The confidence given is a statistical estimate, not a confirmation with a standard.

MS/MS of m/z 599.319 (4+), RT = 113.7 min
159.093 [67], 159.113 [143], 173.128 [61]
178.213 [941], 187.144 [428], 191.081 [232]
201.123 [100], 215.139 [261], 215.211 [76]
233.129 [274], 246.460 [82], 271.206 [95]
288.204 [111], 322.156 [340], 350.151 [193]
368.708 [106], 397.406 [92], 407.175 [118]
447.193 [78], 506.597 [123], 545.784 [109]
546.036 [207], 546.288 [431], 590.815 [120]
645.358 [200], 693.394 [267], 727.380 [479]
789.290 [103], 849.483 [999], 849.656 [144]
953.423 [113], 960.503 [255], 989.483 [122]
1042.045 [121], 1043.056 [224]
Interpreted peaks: 288.20: y2 | 645.36: y5 | 989.48: y8 | 960.50: y16++ | 1042.05: y17++ | 727.38: y18+++ | 545.78: y18++++ | 215.14: b2 | 546.29: b5 | 187.14: a2 | 546.04: y18++++ isotope
Peptide call: LTPYADEFKVKIDQTVEELR, very likely, 90%
Mods: none
Formula: C108H172N26O35
Monoisotopic mass: 2393.2478 Da
Share of listed intensity explained: 35%
Backbone bonds with an ion: 7 of 19
Measured neutral mass: 2393.247 Da
Order not shown by the fragments: L1-T2, D6-I12, D13-T15, V16-E18, L19-R20

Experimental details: Source species: Macaca mulatta. Aged female rhesus monkeys received a cortical injury to the hand area of primary motor cortex and were given intravenous vehicle (PBS) or mesenchymal stromal cell-derived extracellular vesicles; brain tissue, CSF and plasma proteomes were profiled over time. These runs are depleted plasma collected 14 days after injury, before the second infusion, from six monkeys. The sample: material: depleted plasma; health: cortical injury of primary motor cortex; time: 14 days after injury (before second infusion). The protease used was trypsin. For these measurements the instrument was Orbitrap Fusion Lumos and fragmentation was done by HCD.